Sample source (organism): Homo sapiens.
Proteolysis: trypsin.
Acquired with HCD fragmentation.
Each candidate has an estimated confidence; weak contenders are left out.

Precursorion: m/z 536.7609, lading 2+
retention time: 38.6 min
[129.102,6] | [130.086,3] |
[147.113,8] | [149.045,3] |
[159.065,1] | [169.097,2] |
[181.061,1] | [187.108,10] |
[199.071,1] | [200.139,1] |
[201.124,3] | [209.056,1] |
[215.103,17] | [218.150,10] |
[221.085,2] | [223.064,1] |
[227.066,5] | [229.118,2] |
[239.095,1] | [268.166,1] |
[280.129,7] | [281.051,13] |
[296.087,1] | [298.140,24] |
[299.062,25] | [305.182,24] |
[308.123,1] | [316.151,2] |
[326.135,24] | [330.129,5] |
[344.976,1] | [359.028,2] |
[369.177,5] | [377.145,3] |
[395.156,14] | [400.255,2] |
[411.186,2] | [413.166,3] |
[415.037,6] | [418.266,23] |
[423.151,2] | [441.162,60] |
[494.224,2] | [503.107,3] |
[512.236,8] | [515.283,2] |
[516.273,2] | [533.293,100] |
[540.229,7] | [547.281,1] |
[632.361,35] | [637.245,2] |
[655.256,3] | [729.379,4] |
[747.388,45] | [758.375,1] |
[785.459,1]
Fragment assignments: 147.11: y1 +K; 218.15: y2 +A; 305.18: y3 +S; 418.27: y4 +L; 533.29: y5 +D; 632.36: y6 +V; 747.39: y7 +D; 227.07: b2 +[Gln->pyro-Glu]-QD; 326.14: b3 +V; 441.16: b4 +D; 540.23: b5 +V; 655.26: b6 +D; 129.10: y1-H2O; 130.09: y1-NH3; 200.14: y2-H2O; 201.12: y2-NH3; 400.26: y4-H2O; 515.28: y5-H2O; 729.38: y7-H2O; 209.06: b2-H2O; 308.12: b3-H2O; 423.15: b4-H2O; 637.25: b6-H2O; 199.07: a2; 298.14: a3; 413.17: a4; 512.24: a5; 187.11: int DV-CO; 215.10: int DV; 229.12: int DL; 316.15: int DLS; 330.13: int DVD
Proposed sequence: [Gln->pyro-Glu]-QDVDVDLSAK (0.99)
Modified residues: cyclisation to pyroglutamate on the N-terminus; Formula: C45H73N11O19; Share of listed intensity explained: 81%; Bond coverage: 8 of 9; Taxon: Homo sapiens; Residues the ladder does not order: Q1-D2